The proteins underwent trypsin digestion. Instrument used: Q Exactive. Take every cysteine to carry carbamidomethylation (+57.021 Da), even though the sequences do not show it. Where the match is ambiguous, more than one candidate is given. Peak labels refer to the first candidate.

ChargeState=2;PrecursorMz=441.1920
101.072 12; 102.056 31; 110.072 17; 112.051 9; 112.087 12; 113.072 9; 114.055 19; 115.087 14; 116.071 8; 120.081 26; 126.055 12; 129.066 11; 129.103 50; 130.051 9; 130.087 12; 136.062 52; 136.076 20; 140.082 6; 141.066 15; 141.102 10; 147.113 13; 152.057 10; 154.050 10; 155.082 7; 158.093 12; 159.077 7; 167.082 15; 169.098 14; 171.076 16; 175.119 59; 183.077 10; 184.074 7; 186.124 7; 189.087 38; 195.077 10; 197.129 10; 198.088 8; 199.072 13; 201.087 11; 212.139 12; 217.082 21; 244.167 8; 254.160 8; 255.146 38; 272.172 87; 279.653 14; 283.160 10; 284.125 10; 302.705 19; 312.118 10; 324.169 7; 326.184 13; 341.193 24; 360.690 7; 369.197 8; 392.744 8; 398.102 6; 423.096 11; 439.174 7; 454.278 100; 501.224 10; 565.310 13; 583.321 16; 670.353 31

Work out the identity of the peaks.
102.056 imm E, 112.087 imm R-NH3, 114.055 b1, 158.093 y1-NH3, 175.119 y1, 183.077 b2-H2O, 201.087 b2, 254.160 y2-H2O, 255.146 y2-NH3, 272.172 y2, 312.118 b3-H2O, 341.193 y3-H3PO4, 439.174 y3, 454.278 y4-H3PO4, 583.321 y5-H3PO4, 670.353 y6-H3PO4

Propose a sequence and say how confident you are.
{"[Acetyl]-ASELS[Phospho]PR": 0.99}

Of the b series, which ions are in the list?
b1 and b2.

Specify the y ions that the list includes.
y1, y2 and y3.

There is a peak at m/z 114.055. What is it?
m/z: 114.055 | Ion: b1 | Description: the first residue (A), charge 1+

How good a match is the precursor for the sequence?
We calculate m/z 441.1919, so the error is +0.3 ppm.